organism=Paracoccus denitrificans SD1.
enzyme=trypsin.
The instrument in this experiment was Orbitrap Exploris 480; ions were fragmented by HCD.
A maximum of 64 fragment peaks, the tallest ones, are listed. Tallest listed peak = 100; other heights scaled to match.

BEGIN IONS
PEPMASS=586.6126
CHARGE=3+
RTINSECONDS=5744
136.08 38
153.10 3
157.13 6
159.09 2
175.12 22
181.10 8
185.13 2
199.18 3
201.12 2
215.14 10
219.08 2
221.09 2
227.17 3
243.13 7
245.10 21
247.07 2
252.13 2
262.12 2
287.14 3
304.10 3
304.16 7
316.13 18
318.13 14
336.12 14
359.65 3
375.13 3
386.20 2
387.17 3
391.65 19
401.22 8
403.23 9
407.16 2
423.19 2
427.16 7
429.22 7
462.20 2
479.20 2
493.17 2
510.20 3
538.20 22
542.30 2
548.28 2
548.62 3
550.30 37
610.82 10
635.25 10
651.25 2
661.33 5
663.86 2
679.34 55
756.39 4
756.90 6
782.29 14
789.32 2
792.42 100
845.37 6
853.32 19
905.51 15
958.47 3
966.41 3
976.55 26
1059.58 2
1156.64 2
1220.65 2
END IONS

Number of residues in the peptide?
A total of 15 residues.

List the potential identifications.
YGDMAPM(ox)AIIEFVER [secure]

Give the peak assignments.
136.08 = imm(Y) | 157.13 = internal AI-CO | 175.12 = y1 | 185.13 = internal AI | 199.18 = internal II-CO | 215.14 = internal IE-CO | 219.08 = internal M(ox)A | 221.09 = b2 | 227.17 = internal II | 243.13 = internal IE | 245.10 = internal PM(ox) | 247.07 = internal DM | 287.14 = y2-NH3 | 304.10 = internal GDM | 304.16 = y2 | 316.13 = internal APM(ox) | 336.12 = b3 | 375.13 = internal GDMA | 386.20 = y3-NH3 | 387.17 = internal APM(ox)A | 403.23 = y3 | 429.22 = internal PM(ox)AI | 510.20 = a5 | 538.20 = b5 | 542.30 = internal PM(ox)AII | 550.30 = y4 | 610.82 = y10++ | 635.25 = b6 | 661.33 = y5-H2O | 679.34 = y5 | 782.29 = b7 | 789.32 = b8-CH4SO | 792.42 = y6 | 853.32 = b8 | 905.51 = y7 | 966.41 = b9 | 976.55 = y8 | 1059.58 = y9-CH4SO | 1156.64 = y10-CH4SO | 1220.65 = y10

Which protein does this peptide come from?
Large ribosomal subunit protein bL17 (rplQ, A1B053), residues 104 to 118.

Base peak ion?
What appears at m/z 792.42 is y6, namely the last 6 residues (IEFVER), charge 1+.

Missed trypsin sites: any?
The peptide contains none.

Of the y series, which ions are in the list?
y1, y2, y3, y4, y5, y6, y7, y8 and y10.